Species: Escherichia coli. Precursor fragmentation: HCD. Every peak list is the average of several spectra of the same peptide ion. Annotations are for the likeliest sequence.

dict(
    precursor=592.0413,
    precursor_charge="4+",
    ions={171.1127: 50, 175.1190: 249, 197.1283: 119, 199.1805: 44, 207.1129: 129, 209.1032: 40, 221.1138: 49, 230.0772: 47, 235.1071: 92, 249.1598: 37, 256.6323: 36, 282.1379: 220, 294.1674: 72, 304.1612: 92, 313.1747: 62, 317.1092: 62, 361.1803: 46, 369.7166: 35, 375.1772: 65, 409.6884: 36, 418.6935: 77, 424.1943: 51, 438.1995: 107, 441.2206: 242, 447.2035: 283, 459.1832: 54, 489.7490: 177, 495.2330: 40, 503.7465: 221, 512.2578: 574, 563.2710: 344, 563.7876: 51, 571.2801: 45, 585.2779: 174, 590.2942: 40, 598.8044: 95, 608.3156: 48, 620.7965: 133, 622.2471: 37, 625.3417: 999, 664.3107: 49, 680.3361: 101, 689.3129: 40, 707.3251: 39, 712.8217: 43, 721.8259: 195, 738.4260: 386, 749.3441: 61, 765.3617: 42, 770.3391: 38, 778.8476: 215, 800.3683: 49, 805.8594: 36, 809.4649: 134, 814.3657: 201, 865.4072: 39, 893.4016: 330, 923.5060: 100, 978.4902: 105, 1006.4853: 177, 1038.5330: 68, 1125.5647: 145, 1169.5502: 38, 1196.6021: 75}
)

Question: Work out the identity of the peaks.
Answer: y1 (175.1190), y2 (304.1612), y3 (441.2206), y3 2+ (221.1138), y4 (512.2578), y4 2+ (256.6323), y5 (625.3417), y5 2+ (313.1747), y6 (738.4260), y6 2+ (369.7166), y7 (809.4649), y8 (923.5060), y9 (1038.5330), y10 (1125.5647), y11 (1196.6021), y11 2+ (598.8044), y12 2+ (680.3361), b2 (294.1674), b5 (563.2710), b5 2+ (282.1379), b6 (749.3441), b6 2+ (375.1772), b7 2+ (418.6935), b8 (893.4016), b8 2+ (447.2035), b9 (1006.4853), b9 2+ (503.7465), b10 (1169.5502), b10 2+ (585.2779), b11 2+ (620.7965), b12 2+ (664.3107), b13 2+ (721.8259), b14 2+ (778.8476), b15 2+ (814.3657), y3-NH3 (424.1943), y4-NH3 (495.2330), y5-NH3 (608.3156), y11-NH3 2+ (590.2942), b7-H2O 2+ (409.6884), b8-H2O 2+ (438.1995), b13-H2O 2+ (712.8217), b14-NH3 2+ (770.3391), b15-NH3 2+ (805.8594), a8 (865.4072), a9 (978.4902), internal GI (171.1127), internal YA-CO (207.1129), internal AH (209.1032), internal DN (230.0772), internal YA (235.1071), internal SDN (317.1092)

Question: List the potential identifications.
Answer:
1. HRGPDWSGIYASDNAILAHER, probability 0.99

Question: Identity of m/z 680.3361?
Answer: The peak at m/z 680.3361 is the ion y12 2+, which here means the last 12 residues (YASDNAILAHER), charge 2+.